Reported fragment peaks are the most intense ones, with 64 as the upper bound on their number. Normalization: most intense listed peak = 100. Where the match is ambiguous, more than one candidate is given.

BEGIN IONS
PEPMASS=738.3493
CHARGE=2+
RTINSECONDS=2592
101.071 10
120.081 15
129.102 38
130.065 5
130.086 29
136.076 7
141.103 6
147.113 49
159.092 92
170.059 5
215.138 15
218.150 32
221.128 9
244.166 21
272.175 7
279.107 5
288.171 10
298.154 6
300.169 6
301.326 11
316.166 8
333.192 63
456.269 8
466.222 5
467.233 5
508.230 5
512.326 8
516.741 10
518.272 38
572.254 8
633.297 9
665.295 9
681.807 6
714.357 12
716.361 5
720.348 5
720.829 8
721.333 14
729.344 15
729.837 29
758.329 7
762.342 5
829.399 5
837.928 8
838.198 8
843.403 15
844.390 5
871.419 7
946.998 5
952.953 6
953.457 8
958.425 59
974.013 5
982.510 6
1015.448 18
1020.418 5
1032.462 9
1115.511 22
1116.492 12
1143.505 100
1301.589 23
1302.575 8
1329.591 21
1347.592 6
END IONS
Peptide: LWREEEDGQWK
P(correct): 99%
Chemical formula: C66H94N18O21
Monoisotopic mass: 1474.6841 Da
Error: -0.0 ppm
Bonds covered: 9 of 10
Taxon: Mus musculus
Precursor neutral mass: 1474.684 Da
Fragment annotation: [(101.071, "imm Q"), (129.102, "y1-H2O"), (130.086, "y1-NH3"), (147.113, "y1"), (159.092, "imm W"), (272.175, "a2"), (300.169, "b2"), (316.166, "y2-NH3"), (333.192, "y2"), (456.269, "b3"), (508.230, "b8++"), (518.272, "y4"), (572.254, "b9++"), (633.297, "y5"), (665.295, "b10++"), (681.807, "y10++"), (714.357, "b5"), (729.344, "prec-H2O++"), (729.837, "prec-NH3++"), (762.342, "y6"), (843.403, "b6"), (958.425, "b7"), (1015.448, "b8"), (1020.418, "y8"), (1115.511, "a9"), (1143.505, "b9"), (1301.589, "a10"), (1329.591, "b10")]

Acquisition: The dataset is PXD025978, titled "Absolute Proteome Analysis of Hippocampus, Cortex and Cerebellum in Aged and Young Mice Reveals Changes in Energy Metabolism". Biological source: Mus musculus. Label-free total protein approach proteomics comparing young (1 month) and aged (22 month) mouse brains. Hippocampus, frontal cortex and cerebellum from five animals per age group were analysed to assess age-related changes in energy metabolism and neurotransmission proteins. Experimental condition: strain: C57BL/10J; extract: SDS lysate, MED FASP LysC and trypsin digest. Enzyme used for proteolysis: trypsin. MS instrument: Q Exactive HF | fragmentation: HCD.